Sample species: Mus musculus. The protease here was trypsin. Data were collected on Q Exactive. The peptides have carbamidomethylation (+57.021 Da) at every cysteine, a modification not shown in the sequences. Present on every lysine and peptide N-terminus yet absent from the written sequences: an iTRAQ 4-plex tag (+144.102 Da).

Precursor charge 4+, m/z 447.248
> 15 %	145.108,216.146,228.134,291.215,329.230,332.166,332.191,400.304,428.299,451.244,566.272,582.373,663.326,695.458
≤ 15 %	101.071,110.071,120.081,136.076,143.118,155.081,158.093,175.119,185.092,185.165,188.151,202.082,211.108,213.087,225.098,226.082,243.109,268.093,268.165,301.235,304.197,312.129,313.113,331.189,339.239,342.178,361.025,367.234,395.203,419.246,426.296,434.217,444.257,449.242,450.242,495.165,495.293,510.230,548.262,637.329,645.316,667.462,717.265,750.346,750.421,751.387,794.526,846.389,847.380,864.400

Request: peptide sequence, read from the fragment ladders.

For precursor m/z 447.248 and charge 4+: neutral mass 1784.963 Da.

y series, read from the C-terminus, starting from water plus a proton (19.018):
y1 291.215: +272.197 = K(+144.10)
y2 451.244: +160.029 = C(+57.02)
y3 566.272: +115.028 = D
y4 663.326: +97.054 = P
y6 864.400: +201.074 = possibly N + S (order not shown)
Beyond the last y ion, up to the whole peptide (MH+): 921.57 = an unread stretch

b ladder (N-terminus first), start = proton (1.007):
b1 216.146: +215.139 = A with the terminal +144.10
b2 329.230: +113.084 = L/I
b3 428.299: +99.069 = V
b5 582.373: +154.074 = possibly G + P (order not shown)
b6 695.458: +113.085 = L/I
b7 794.526: +99.068 = V

Joining the ladders at b 794.526 and y 864.400: 128.05 = Q

Together the steps give ALV(154.074 Da)LVQ(201.074 Da)PDCK, with each open stretch written as its mass. I and L are not distinguished.

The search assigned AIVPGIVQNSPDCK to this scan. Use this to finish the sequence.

The gap of 154.074 is PG, calculated 154.074.
The gap of 201.074 is NS, calculated 201.075.
The whole peptide comes to 1784.970 Da, against 1784.963 measured.

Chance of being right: 99%
Matched peaks: imm(Q) at 101.071; cleaved tag at 145.108; internal-PG at 155.081; internal-SP at 185.092; a1 at 188.151; internal-NS at 202.082; internal-PD at 213.087; b1 at 216.146; internal-VQ at 228.134; internal-QN at 243.109; internal-PGI at 268.165; y1 at 291.215; a2 at 301.235; b2 at 329.230; y4²⁺ at 332.166; internal-VQN at 342.178; internal-IVPG at 367.234; a3 at 400.304; b3 at 428.299; y2-NH3 at 434.217; y2 at 451.244; internal-PGIVQ at 495.293; y3-H2O at 548.262; y3 at 566.272; b5 at 582.373; y4-H2O at 645.316; y4 at 663.326; a6 at 667.462; b6 at 695.458; b7 at 794.526; y6-H2O at 846.389; y6-NH3 at 847.380; y6 at 864.400